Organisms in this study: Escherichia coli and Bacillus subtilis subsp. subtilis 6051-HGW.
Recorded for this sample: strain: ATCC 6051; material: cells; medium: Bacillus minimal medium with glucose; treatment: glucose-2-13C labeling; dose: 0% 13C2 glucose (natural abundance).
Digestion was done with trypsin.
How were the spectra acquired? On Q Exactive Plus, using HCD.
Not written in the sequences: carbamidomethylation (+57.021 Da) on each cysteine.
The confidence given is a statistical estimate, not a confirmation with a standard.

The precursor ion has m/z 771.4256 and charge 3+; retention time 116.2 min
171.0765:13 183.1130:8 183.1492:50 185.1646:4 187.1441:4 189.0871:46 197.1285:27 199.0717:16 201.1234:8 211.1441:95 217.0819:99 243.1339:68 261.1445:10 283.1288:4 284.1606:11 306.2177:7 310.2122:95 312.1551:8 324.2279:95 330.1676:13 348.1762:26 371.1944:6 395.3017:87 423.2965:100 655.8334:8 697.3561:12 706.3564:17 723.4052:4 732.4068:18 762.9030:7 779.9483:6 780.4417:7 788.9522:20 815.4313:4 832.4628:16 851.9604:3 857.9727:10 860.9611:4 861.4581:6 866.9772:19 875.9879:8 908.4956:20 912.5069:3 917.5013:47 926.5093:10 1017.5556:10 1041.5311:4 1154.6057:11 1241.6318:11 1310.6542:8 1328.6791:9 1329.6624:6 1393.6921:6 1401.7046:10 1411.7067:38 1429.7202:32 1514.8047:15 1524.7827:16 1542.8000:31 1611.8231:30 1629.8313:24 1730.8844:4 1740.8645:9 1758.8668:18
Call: LPLVPLTEDERLSLSSTISEL, 0.99
PTMs: none
Molecular formula: C102H174N24O36
Theoretical neutral mass: 2311.2523 Da
Intensity explained: 71%
Backbone bonds with an ion: 10 of 20
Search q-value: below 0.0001
From protein: 4-hydroxy-tetrahydrodipicolinate synthase (dapA, Q04796)
Species: Bacillus subtilis
Order taken from the database: L1-P2, P5-S13, E20-L21
Ions assigned:
internal ST-H2O	171.0765
internal LS-H2O	183.1130
a_2	183.1492
internal ST	189.0871
internal VP	197.1285
internal SE-H2O	199.0717
internal LS	201.1234
b_2	211.1441
internal SE	217.0819
y_2-H2O	243.1339
y_2	261.1445
b_3-H2O	306.2177
internal PLV	310.2122
b_3	324.2279
y_3-H2O	330.1676
y_3	348.1762
a_4	395.3017
b_4	423.2965
b_13-H2O²⁺	723.4052
b_13²⁺	732.4068
b_14-H2O²⁺	779.9483
b_14-NH3²⁺	780.4417
b_14²⁺	788.9522
b_15²⁺	832.4628
b_16-H2O²⁺	866.9772
b_16²⁺	875.9879
b_17-H2O²⁺	917.5013
b_17²⁺	926.5093
b_19-H2O²⁺	1017.5556